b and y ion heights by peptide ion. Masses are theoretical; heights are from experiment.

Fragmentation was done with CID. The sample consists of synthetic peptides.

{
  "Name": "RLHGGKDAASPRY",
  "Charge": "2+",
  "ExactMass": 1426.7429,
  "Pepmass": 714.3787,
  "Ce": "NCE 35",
  "data": [[270.192, 1, "b2"], [418.230, 13, "b8²⁺"], [482.746, 1, "y9²⁺"], [545.791, 1, "b11²⁺"], [579.786, 2, "y11²⁺"], [623.842, 46, "b12²⁺"], [636.328, 7, "y12²⁺"], [649.389, 14, "b6"], [664.341, 100, "y6"], [764.416, 77, "b7"], [779.368, 7, "y7"], [906.490, 4, "b9"], [993.522, 4, "b10"], [1021.506, 2, "y10"], [1090.575, 2, "b11"], [1158.565, 7, "y11"], [1271.649, 5, "y12"]]
}

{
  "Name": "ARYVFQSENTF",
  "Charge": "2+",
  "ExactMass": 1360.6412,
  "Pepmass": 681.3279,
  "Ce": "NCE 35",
  "data": [[228.146, 1, "b2"], [267.134, 5, "y2"], [381.177, 3, "y3"], [391.209, 2, "b3"], [490.277, 20, "b4"], [491.243, 2, "b8²⁺"], [510.219, 2, "y4"], [548.265, 3, "b9²⁺"], [597.251, 14, "y5"], [598.788, 100, "b10²⁺"], [637.346, 17, "b5"], [725.310, 9, "y6"], [765.404, 30, "b6"], [852.436, 7, "b7"], [872.378, 14, "y7"], [971.447, 1, "y8"], [981.479, 15, "b8"], [1095.522, 13, "b9"], [1134.510, 3, "y9"], [1196.569, 3, "b10"]]
}

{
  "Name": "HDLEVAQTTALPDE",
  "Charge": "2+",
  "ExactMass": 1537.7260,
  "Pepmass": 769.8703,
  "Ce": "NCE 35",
  "data": [[263.087, 3, "y2"], [360.140, 55, "y3"], [366.177, 2, "b3"], [397.196, 1, "b7²⁺"], [473.224, 29, "y4"], [495.220, 2, "b4"], [498.243, 3, "b9²⁺"], [533.762, 3, "b10²⁺"], [544.261, 5, "y5"], [590.304, 8, "b11²⁺"], [594.288, 9, "b5"], [638.830, 13, "b12²⁺"], [645.309, 9, "y6"], [665.325, 6, "b6"], [696.344, 9, "b13²⁺"], [746.357, 17, "y7"], [793.384, 10, "b7"], [874.415, 8, "y8"], [894.432, 11, "b8"], [945.452, 9, "y9"], [995.479, 8, "b9"], [1044.521, 4, "y10"], [1066.516, 28, "b10"], [1179.600, 100, "b11"]]
}

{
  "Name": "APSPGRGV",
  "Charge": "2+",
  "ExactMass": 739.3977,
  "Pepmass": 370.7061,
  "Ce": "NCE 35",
  "data": [[169.097, 35, "b2"], [175.108, 3, "y2"], [243.145, 23, "y5²⁺"], [256.129, 42, "b3"], [286.661, 69, "y6²⁺"], [312.167, 6, "b7²⁺"], [331.209, 3, "y3"], [335.188, 100, "y7²⁺"], [353.182, 54, "b4"], [388.230, 14, "y4"], [485.283, 77, "y5"], [572.315, 85, "y6"], [669.368, 5, "y7"]]
}

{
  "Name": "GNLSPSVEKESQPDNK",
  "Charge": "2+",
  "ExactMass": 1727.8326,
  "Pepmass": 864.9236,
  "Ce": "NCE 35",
  "data": [[261.156, 14, "y2"], [285.156, 3, "b3"], [372.188, 6, "b4"], [376.183, 2, "y3"], [456.743, 2, "b9²⁺"], [473.235, 60, "y4"], [587.291, 1, "y10²⁺"], [601.294, 2, "y5"], [628.810, 1, "b12²⁺"], [630.807, 2, "y11²⁺"], [655.341, 5, "b7"], [679.333, 100, "y12²⁺"], [688.326, 20, "y6"], [722.849, 56, "y13²⁺"], [779.391, 21, "y14²⁺"], [784.384, 4, "b8"], [791.871, 3, "b15²⁺"], [817.369, 16, "y7"], [836.413, 2, "y15²⁺"], [912.479, 2, "b9"], [945.464, 23, "y8"], [1041.521, 15, "b10"], [1074.506, 29, "y9"], [1128.553, 9, "b11"], [1173.575, 8, "y10"], [1256.612, 80, "b12"], [1260.607, 9, "y11"], [1353.664, 1, "b13"], [1357.659, 74, "y12"], [1444.691, 11, "y13"], [1468.691, 42, "b14"], [1582.734, 2, "b15"]]
}

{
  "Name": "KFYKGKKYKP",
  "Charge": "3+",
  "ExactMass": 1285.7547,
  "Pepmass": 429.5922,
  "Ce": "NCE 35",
  "data": [[204.118, 2, "y3²⁺"], [244.166, 6, "y2"], [284.168, 6, "b4²⁺"], [312.679, 12, "b5²⁺"], [332.213, 20, "y5²⁺"], [360.724, 6, "y6²⁺"], [376.726, 35, "b6²⁺"], [407.229, 49, "y3"], [424.771, 6, "y7²⁺"], [439.234, 2, "b3"], [440.774, 1, "b7²⁺"], [522.305, 32, "b8²⁺"], [535.324, 27, "y4"], [567.329, 4, "b4"], [579.837, 100, "y9²⁺"], [586.353, 2, "b9²⁺"], [624.350, 17, "b5"], [663.419, 6, "y5"], [720.440, 2, "y6"], [752.445, 2, "b6"], [848.535, 7, "y7"]]
}